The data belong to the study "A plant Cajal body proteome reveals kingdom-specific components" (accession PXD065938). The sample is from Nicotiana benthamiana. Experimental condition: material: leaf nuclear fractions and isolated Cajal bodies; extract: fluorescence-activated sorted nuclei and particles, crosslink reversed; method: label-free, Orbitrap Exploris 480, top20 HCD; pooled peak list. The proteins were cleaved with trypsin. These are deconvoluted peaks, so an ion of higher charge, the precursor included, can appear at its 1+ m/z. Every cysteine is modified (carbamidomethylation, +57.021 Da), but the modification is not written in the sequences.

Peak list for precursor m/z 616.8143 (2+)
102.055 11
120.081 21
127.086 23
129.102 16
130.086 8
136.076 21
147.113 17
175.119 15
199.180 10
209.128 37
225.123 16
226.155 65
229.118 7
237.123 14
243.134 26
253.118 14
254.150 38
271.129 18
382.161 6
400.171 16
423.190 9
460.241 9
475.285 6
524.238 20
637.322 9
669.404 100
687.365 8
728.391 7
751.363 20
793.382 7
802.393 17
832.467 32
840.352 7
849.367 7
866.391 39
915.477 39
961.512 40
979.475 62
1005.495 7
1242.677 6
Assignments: 147.11: y1+, 423.19: y3+, 524.24: y4+, 637.32: y5+, 751.36: y6+, 866.39: y7+, 979.48: y8+, 254.15: b2+, 129.10: y1-H2O+, 130.09: y1-NH3+, 460.24: y4-CH4SO+, 687.37: y6-CH4SO+, 802.39: y7-CH4SO+, 849.37: y7-NH3+, 915.48: y8-CH4SO+, 237.12: b2-NH3+, 127.09: a1+, 226.16: a2+, 102.06: immonium E
Proposed sequence: (+26.02)-QVLDNLTM(+15.99)EK (0.75); alternatively something unlisted (0.25)
Measured neutral mass: 1231.614 Da